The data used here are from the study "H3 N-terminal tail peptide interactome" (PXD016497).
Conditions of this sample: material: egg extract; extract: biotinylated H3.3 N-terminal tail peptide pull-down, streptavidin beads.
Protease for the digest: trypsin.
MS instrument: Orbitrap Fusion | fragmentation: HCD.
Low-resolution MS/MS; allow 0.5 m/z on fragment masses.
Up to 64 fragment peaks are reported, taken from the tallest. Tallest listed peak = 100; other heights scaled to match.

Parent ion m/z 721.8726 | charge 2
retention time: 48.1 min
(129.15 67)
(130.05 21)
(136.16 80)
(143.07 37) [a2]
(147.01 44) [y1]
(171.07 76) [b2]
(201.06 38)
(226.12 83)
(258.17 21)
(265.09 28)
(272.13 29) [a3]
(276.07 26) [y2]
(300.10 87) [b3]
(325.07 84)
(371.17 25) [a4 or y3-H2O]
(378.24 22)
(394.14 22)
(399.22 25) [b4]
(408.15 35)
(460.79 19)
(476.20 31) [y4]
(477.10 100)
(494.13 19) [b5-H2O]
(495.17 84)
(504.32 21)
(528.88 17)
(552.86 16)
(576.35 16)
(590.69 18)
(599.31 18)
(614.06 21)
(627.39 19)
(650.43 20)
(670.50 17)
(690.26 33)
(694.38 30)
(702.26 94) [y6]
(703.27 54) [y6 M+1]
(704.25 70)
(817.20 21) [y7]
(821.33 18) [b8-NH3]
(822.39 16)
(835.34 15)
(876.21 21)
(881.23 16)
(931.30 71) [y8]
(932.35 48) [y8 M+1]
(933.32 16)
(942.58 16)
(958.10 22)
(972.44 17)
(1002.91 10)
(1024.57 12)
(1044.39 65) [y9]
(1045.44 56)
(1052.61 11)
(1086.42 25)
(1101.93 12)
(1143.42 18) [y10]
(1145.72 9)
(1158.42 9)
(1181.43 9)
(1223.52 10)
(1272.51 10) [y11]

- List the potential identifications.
  - VAEVLNDPESIEK (99%)

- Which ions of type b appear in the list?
  b2, b3 and b4.